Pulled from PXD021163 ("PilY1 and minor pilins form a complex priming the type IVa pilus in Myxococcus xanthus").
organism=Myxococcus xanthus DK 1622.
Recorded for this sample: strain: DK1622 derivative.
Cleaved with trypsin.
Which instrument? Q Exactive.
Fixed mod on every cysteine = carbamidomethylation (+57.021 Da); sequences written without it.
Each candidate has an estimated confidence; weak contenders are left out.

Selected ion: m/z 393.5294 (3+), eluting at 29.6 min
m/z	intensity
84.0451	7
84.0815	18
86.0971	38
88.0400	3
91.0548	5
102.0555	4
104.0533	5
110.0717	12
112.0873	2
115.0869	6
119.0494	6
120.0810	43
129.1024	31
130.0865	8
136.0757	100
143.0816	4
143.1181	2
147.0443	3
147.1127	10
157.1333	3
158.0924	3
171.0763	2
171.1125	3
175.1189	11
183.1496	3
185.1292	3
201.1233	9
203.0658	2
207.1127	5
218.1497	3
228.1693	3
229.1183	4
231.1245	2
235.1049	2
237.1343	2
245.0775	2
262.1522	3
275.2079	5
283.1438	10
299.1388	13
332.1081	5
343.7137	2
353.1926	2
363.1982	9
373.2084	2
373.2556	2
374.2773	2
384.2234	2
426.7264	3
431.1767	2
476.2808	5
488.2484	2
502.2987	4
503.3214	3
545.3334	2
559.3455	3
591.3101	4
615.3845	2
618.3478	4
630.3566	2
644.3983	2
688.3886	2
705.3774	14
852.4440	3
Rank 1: YYFSDEVKK
How sure: firm, 99%
Modified residues: none
Molecular formula: C56H79N11O17
Calculated mass: 1177.5655 Da
Precursor mass error: +0.7 ppm
Intensity explained: 62%
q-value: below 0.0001
Protein's organism: Myxococcus xanthus
Order not shown by the fragments: none
Ions assigned:
147.11 → y1
275.21 → y2
374.28 → y3
503.32 → y4
618.35 → y5
705.38 → y6
353.19 → y6²⁺
852.44 → y7
426.73 → y7²⁺
129.10 → y1-H2O
130.09 → y1-NH3
299.14 → a2
201.12 → int EV-CO
203.07 → int SD
228.17 → int VK
229.12 → int EV
245.08 → int DE
332.11 → int SDE
431.18 → int SDEV
84.05 → immonium E-H2O
84.08 → immonium K-NH3
88.04 → immonium D
102.06 → immonium E
120.08 → immonium F
136.08 → immonium Y